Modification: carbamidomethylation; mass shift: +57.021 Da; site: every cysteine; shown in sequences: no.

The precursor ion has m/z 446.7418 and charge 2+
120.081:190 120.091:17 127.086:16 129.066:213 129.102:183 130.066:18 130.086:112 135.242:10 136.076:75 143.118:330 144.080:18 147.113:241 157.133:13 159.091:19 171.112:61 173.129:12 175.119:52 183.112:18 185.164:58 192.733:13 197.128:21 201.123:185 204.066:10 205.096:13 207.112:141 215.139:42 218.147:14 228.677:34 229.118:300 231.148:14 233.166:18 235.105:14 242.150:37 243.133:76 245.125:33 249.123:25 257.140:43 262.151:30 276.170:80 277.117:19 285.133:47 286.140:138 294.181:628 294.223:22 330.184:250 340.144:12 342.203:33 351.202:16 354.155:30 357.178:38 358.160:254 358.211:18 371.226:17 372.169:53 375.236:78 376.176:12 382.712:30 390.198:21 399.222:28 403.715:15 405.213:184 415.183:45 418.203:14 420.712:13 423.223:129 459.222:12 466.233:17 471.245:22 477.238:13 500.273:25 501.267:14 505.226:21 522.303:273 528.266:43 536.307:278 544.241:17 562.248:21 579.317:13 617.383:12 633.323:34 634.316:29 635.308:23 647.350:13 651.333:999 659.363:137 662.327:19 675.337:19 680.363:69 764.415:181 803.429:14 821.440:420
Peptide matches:
#1 AGLDLEFK	0.50
#2 AGIDLEFK	0.50
I/L variants: identical fragment masses.
Precursor neutral mass: 891.469 Da
Explained peaks (best match): 147.11 [y1+], 294.18 [y2+], 423.22 [y3+], 536.31 [y4+], 651.33 [y5+], 764.42 [y6+], 382.71 [y6++], 821.44 [y7+], 129.07 [b2+], 242.15 [b3+], 357.18 [b4+], 129.10 [y1-H2O+], 130.09 [y1-NH3+], 276.17 [y2-H2O+], 405.21 [y3-H2O+], 633.32 [y5-H2O+], 803.43 [y7-H2O+], 143.12 [int. GL-CO], 171.11 [int. GL], 201.12 [int. LD-CO], 215.14 [int. LE-CO], 229.12 [int. LD], 243.13 [int. LE], 249.12 [int. EF-CO], 277.12 [int. EF], 286.14 [int. GLD], 342.20 [int. LDL], 358.16 [int. DLE], 399.22 [int. GLDL], 471.25 [int. LDLE], 505.23 [int. DLEF], 120.08 [F immonium]

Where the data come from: Protein digestion was performed with trypsin. Instrument and fragmentation method: Q Exactive HF, HCD.